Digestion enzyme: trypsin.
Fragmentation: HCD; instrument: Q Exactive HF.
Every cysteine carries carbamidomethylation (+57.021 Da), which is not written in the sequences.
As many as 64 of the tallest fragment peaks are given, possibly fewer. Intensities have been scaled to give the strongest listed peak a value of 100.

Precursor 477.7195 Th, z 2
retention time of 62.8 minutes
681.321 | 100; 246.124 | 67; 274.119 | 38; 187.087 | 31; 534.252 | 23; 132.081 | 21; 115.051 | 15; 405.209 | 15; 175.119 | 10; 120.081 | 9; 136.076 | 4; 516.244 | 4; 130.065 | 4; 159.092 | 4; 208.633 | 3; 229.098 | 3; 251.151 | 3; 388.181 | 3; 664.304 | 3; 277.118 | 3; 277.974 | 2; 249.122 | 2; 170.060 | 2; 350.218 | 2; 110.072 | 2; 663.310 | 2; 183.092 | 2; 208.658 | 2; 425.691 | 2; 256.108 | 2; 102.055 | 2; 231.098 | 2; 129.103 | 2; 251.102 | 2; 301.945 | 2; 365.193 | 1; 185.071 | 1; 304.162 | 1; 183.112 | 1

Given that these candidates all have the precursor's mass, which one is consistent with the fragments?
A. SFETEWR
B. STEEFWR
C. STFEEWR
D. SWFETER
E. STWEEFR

Answer: D
Count of matched b and y ions: 1 for A, 1 for B, 1 for C, 6 for D and 1 for E.

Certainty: 0.99
Ion assignments: 102.06: imm E, 120.08: imm F, 159.09: imm W, 175.12: y1+, 231.10: internal-ET, 246.12: a2+, 249.12: internal-FE-CO, 256.11: b2-H2O+, 274.12: b2+, 277.12: internal-FE, 304.16: y2+, 388.18: y3-NH3+, 405.21: y3+, 425.69: y6-NH3++, 516.24: y4-H2O+, 534.25: y4+, 663.31: y5-H2O+, 681.32: y5+